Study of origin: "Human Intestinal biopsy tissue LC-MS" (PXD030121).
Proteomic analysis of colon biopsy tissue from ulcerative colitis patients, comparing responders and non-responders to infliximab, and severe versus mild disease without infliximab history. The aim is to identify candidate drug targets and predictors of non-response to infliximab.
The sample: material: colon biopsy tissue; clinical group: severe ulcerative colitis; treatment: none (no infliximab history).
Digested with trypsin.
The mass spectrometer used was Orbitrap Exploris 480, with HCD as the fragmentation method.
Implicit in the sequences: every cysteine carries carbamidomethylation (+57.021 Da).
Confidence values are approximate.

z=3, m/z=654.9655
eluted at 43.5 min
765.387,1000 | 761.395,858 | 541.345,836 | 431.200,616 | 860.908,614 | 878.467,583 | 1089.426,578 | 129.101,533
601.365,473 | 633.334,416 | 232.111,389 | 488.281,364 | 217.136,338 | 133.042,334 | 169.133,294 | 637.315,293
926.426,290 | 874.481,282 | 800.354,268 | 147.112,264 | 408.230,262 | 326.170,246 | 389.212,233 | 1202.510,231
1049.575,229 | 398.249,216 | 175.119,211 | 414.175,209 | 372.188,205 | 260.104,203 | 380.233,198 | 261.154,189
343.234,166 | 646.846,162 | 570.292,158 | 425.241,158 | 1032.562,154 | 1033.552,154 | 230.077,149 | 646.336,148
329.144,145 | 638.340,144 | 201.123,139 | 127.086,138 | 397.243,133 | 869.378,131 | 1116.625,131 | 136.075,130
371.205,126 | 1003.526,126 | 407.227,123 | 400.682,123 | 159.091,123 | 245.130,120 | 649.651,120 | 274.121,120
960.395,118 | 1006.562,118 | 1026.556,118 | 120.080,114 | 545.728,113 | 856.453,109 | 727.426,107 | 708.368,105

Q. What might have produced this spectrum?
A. KPEGSWDCELCLVQNK (strong)

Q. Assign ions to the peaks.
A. 147.112 (y1); 261.154 (y2); 389.212 (y3); 488.281 (y4); 601.365 (y5); 761.395 (y6); 874.481 (y7); 1003.526 (y8); 869.378 (y14(2+)); 800.354 (b7); 400.682 (b7(2+)); 1089.426 (b9); 1202.510 (b10); 129.101 (y1-H2O); 371.205 (y3-H2O); 372.188 (y3-NH3); 133.042 (immonium C(cam)); 159.091 (immonium W)

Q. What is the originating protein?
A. Nuclear pore complex protein Nup153 (NUP153, P49790), residues 850 to 865.

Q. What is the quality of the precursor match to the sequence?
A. The calculated value is m/z 654.9731, and the resulting error is -11.6 ppm.